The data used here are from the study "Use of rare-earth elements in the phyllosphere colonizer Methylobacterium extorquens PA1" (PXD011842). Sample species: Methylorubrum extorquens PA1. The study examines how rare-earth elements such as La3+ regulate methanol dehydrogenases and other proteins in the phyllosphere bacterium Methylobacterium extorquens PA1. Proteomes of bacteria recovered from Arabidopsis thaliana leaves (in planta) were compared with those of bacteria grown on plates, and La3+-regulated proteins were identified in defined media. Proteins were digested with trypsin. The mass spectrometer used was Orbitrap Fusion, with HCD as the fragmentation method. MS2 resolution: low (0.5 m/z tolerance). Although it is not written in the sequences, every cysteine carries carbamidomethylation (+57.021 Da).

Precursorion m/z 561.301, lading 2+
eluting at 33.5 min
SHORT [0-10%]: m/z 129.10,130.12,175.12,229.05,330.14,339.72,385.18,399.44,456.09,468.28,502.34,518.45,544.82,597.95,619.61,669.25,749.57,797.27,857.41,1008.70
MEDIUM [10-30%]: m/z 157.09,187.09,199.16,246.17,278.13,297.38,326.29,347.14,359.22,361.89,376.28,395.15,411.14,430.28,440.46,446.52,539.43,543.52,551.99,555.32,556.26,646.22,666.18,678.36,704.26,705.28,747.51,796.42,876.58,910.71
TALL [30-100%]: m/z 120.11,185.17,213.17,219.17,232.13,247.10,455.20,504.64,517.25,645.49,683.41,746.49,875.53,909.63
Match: FVETQSALAR (confidence 0.99)
Molecular formula: C49H80N14O16
Calculated monoisotopic mass: 1120.5877 Da
Bond coverage: 8 of 9
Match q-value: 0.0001
Peak identities:
y1: 175.12
y2: 246.17
y3: 359.22
y4: 430.28
y5: 517.25
y6: 645.49
y7: 746.49
y8: 875.53
b2: 247.10
b3: 376.28
y1-H2O: 157.09
y8-H2O: 857.41
a2: 219.17
b2-H2O or y2-NH3: 229.05
y5 13C: 518.45
y7 13C: 747.51